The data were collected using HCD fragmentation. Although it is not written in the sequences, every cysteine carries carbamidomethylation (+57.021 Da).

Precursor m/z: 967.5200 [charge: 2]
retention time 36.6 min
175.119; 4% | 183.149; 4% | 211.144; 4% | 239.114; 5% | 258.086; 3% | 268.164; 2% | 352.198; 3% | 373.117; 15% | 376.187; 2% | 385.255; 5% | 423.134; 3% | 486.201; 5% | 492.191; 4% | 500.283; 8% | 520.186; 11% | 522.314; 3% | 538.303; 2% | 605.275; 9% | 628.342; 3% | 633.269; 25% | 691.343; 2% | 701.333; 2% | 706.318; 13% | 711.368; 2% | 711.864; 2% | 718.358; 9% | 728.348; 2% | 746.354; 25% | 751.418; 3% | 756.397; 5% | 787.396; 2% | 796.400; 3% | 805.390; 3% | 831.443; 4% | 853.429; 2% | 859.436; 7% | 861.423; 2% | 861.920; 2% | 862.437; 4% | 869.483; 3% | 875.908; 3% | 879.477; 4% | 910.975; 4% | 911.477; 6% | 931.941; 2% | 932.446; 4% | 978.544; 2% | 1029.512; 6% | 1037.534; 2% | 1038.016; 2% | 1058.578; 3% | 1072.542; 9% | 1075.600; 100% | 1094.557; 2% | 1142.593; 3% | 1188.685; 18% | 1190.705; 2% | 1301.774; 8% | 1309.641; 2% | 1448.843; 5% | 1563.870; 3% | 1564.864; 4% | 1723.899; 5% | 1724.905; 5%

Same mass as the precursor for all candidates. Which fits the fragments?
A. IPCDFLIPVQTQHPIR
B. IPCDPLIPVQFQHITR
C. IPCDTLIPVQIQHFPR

Answer: A
Matched b and y ions stand at 19 for A, 8 for B and 8 for C.

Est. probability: 99%
Explained peaks:
  175.119 y1+
  385.255 y3+
  522.314 y4+
  751.418 y6+
  879.477 y7+
  978.544 y8+
  1075.600 y9+
  538.303 y9++
  1188.685 y10+
  1301.774 y11+
  1448.843 y12+
  1563.870 y13+
  1723.899 y14+
  910.975 y15++
  211.144 b2+
  486.201 b4+
  633.269 b5+
  746.354 b6+
  859.436 b7+
  1058.578 y9-NH3+
  728.348 b6-H2O+
  183.149 a2+
  605.275 a5+
  718.358 a6+
  831.443 a7+
  373.117 int(PCD)
  376.187 int(DFL)
  423.134 int(CDF)
  520.186 int(PCDF)
  911.477 y15++ isotope
  1564.864 y13+ isotope
  1724.905 y14+ isotope